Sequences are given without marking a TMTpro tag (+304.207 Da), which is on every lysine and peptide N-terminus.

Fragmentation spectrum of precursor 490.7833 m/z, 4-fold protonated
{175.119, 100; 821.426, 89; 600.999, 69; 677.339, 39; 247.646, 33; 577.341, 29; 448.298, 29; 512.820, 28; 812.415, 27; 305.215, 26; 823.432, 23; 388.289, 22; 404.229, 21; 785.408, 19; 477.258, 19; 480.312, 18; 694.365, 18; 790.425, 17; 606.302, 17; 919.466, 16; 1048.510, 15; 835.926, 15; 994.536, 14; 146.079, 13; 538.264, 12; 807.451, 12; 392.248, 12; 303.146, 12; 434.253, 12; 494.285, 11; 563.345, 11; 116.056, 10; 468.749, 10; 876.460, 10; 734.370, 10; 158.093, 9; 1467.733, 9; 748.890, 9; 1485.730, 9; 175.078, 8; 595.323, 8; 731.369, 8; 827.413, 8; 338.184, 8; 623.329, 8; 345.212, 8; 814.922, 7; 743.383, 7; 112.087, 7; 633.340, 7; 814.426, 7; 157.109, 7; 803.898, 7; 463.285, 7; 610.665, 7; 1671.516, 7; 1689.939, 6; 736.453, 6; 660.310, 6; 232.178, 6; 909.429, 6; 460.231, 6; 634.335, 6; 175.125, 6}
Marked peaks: imm R-17 at 112.087; y1-18 at 157.109; y1-17 at 158.093; y1 at 175.119; y3(2+) at 247.646; whole tag at 305.215; b1 at 392.248; y6(2+) at 404.229; b3(2+) at 448.298; b2 at 463.285; y7(2+) at 468.749; y3-17 at 477.258; y3 at 494.285; b4(2+) at 512.820; b5(2+) at 577.341; y4-17 at 606.302; y4 at 623.329; y5-17 at 677.339; y5 at 694.365; y6-17 at 790.425; y6 at 807.451; y7-17 at 919.466; y8-17 at 1048.510
Top hit: SAKEEIAEYRR
Assignment confidence: almost certain, 99%
Runners-up: none in contention
Mods: only the fixed ones; Calculated monoisotopic mass: 1959.1035 Da; Intensity explained: 47%; Observed mass: 1959.104 Da

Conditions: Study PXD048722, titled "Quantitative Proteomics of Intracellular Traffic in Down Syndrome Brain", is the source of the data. Biological source: Mus musculus. The digesting enzyme was trypsin. MS instrument: Orbitrap Fusion.